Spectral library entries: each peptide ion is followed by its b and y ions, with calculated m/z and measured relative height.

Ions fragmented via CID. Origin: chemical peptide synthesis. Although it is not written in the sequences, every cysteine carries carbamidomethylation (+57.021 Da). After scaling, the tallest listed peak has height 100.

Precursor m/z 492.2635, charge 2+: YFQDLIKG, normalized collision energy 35
204.134 20 y2
311.139 31 b2
317.218 7 y3
337.198 2 y6^2
410.732 5 y7^2
430.302 7 y4
439.198 9 b3
454.747 6 b7^2
545.329 26 y5
554.225 6 b4
667.309 11 b5
673.388 100 y6
780.393 33 b6
820.456 13 y7

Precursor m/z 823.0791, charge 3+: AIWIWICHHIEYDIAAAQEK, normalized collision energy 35
371.208 10 b3
404.214 1 y3
475.251 4 y4
484.292 5 b4
546.288 5 y5
609.305 6 b9^2
617.325 10 y6
665.848 7 b10^2
670.371 5 b5
694.346 6 y12^2
730.409 24 y7
762.876 9 y13^2
783.455 3 b6
811.900 5 b12^2
842.891 16 y14^2
845.436 6 y8
869.414 22 b13^2
899.433 28 y15^2
925.956 10 b14^2
961.475 14 b15^2
992.473 100 y16^2
996.993 5 b16^2
1008.500 10 y9
1032.512 5 b17^2
1049.015 42 y17^2
1080.545 2 b8
1096.541 4 b18^2
1137.542 12 y10
1142.054 37 y18^2
1161.062 7 b19^2
1198.596 3 y19^2
1217.604 3 b9
1250.626 4 y11
1387.685 3 y12

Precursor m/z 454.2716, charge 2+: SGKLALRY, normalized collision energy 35
145.061 1 b2
182.081 2 y1
273.156 15 b3
338.182 8 y2
363.735 28 b7^2
382.245 41 y6^2
386.240 44 b4
410.756 13 y7^2
522.303 100 y4
570.361 4 b6
635.388 97 y5
726.462 2 b7
763.482 2 y6

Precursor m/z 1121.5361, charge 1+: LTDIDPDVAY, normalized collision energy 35
558.277 7 b5
564.266 40 y5
655.330 5 b6
679.293 9 y6
770.357 6 b7
792.377 2 y7
869.425 100 b8
907.404 2 y8
940.462 98 b9

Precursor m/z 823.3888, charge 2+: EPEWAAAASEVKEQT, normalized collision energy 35
377.167 6 y3
505.262 58 y4
542.225 6 b4
604.330 36 y5
613.262 11 b5
684.299 14 b6
699.830 6 b13^2
710.341 3 y13^2
733.373 25 y6
755.336 28 b7
758.868 6 y14^2
763.860 100 b14^2
891.442 61 y8
913.405 8 b9
962.479 44 y9
1033.516 44 y10
1042.448 11 b10
1104.553 25 y11
1141.516 33 b11
1269.611 8 b12
1290.632 6 y12
1398.654 17 b13